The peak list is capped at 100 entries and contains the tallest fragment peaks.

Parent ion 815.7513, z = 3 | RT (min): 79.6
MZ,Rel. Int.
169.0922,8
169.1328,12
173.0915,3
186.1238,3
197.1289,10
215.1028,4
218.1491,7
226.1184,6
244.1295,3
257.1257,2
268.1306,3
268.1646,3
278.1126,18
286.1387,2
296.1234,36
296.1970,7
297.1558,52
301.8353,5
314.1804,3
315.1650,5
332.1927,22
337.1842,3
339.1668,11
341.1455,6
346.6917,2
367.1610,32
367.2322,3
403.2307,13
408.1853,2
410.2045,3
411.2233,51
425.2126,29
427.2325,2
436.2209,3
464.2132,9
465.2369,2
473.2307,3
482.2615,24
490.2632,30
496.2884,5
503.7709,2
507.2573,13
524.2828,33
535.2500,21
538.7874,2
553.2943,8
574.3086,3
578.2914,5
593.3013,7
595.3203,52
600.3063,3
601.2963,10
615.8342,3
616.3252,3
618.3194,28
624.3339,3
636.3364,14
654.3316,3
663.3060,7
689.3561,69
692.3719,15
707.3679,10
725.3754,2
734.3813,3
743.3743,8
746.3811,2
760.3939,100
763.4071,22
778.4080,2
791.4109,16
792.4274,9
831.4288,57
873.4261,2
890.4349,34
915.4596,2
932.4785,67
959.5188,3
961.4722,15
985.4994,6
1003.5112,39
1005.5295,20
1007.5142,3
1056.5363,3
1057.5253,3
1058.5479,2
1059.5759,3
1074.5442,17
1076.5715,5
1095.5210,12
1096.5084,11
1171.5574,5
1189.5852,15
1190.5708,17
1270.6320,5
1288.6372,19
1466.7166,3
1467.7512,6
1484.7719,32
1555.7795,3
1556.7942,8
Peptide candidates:
1) (pyro)-QSPAPAQQVAPVVDAATAAAQSANAK	0.99
Mods: cyclisation to pyroglutamate on the N-terminus
Chemical formula: C104H169N31O37
Precursor error: +1.0 ppm
Matched intensity: 82%
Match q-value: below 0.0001
Protein: Eukaryotic translation initiation factor 2A (SMACR_06419, A0A8S8ZIL4)
Location: 598-623
Residues the ladder does not order: Q1-P3, Q8-V9, P11-V12, A25-K26
Fragment assignments:
* 169.1328 = internal-PV-CO
* 173.0915 = internal-AT
* 197.1289 = internal-PV
* 215.1028 = internal-VD
* 218.1491 = y2
* 226.1184 = internal-AAT-H2O
* 244.1295 = internal-AAT
* 257.1257 = internal-QQ
* 268.1306 = a3
* 268.1646 = internal-VAP
* 278.1126 = b3-H2O
* 286.1387 = internal-VDA
* 296.1234 = b3
* 296.1970 = internal-PVV
* 297.1558 = internal-PAQ
* 314.1804 = y3-H2O
* 315.1650 = y3-NH3
* 332.1927 = y3
* 337.1842 = internal-PAPA
* 339.1668 = a4
* 367.1610 = b4
* 367.2322 = internal-VAPV
* 403.2307 = y4
* 411.2233 = internal-PVVD
* 425.2126 = internal-PAQQ
* 427.2325 = internal-AQQV
* 436.2209 = a5
* 464.2132 = b5
* 473.2307 = y5-NH3
* 482.2615 = internal-PVVDA
* 490.2632 = y5
* 507.2573 = a6
* 524.2828 = internal-PAQQV
* 535.2500 = b6
* 553.2943 = internal-PVVDAA
* 593.3013 = internal-PAPAQQ
* 595.3203 = internal-PAQQVA
* 600.3063 = y6-H2O
* 601.2963 = y6-NH3
* 618.3194 = y6
* 663.3060 = b7
* 689.3561 = y7
* 734.3813 = y16-NH3++
* 743.3743 = y8-NH3
* 760.3939 = y8
* 778.4080 = y17++
* 831.4288 = y9
* 890.4349 = b9
* 915.4596 = y10-NH3
* 932.4785 = y10
* 961.4722 = b10
* 985.4994 = y11-H2O
* 1003.5112 = y11
* 1056.5363 = y12-H2O
* 1057.5253 = y12-NH3
* 1074.5442 = y12
* 1171.5574 = y13-H2O
* 1189.5852 = y13
* 1270.6320 = y14-H2O
* 1288.6372 = y14
* 1467.7512 = y16-NH3
* 1484.7719 = y16

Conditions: Origin (species): Sordaria macrospora. Sample details: strain: R19027 (wild type); genotype: wild type; genome: PRJNA391581; material: mycelium; time: 7 days; medium: BMM liquid medium; method: trypsin digestion, pH 8. Proteins were subjected to digestion with trypsin.